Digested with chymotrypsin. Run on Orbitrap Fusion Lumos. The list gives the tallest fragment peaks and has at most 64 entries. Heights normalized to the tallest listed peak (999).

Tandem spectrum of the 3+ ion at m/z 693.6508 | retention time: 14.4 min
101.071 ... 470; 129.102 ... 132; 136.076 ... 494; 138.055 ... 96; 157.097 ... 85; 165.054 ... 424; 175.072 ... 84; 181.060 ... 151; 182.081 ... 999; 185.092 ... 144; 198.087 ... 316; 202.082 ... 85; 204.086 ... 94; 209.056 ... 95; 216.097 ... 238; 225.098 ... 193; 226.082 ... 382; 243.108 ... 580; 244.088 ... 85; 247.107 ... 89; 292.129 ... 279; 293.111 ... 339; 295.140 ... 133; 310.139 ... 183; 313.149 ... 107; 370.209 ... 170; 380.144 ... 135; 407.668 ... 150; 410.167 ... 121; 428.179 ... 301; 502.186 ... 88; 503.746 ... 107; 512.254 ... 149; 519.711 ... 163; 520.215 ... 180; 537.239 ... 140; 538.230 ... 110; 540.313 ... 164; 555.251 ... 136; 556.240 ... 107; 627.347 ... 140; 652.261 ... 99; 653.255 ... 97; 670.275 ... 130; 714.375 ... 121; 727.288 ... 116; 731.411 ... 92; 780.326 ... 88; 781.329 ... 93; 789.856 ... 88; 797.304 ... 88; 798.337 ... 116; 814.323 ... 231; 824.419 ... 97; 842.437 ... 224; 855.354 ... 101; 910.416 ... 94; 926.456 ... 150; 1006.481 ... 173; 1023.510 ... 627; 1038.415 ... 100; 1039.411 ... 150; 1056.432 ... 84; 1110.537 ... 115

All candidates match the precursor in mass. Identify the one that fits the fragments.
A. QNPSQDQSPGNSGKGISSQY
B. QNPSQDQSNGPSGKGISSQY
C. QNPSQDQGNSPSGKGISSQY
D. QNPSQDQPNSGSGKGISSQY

Selected: C, QNPSQDQGNSPSGKGISSQY. Count of matched b and y ions: 7 for A, 10 for B, 12 for C and 7 for D.

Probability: 0.99
Matched peaks: 101.071: a1; 136.076: Y immonium; 157.097: internal PS-CO; 175.072: internal SS; 182.081: y1; 185.092: internal PS; 198.087: internal SQ-H2O; 202.082: internal NS; 216.097: internal SQ; 225.098: b2-H2O; 226.082: b2-NH3; 243.108: b2; 292.129: y2-H2O; 293.111: y2-NH3; 295.140: internal PSQ-H2O; 310.139: y2; 313.149: internal PSQ; 370.209: internal PSGK; 380.144: y3-NH3; 410.167: b4-NH3; 428.179: internal PSQD; 503.746: y10-NH3++; 512.254: y10++; 537.239: b5-H2O; 538.230: b5-NH3; 540.313: internal PSGKGI; 555.251: b5; 652.261: b6-H2O; 653.255: b6-NH3; 670.275: b6; 780.326: b7-H2O; 789.856: b16-NH3++; 798.337: b7; 855.354: b8; 926.456: y9; 1006.481: y10-NH3; 1023.510: y10; 1038.415: b10-H2O; 1039.411: b10-NH3; 1056.432: b10; 1110.537: y11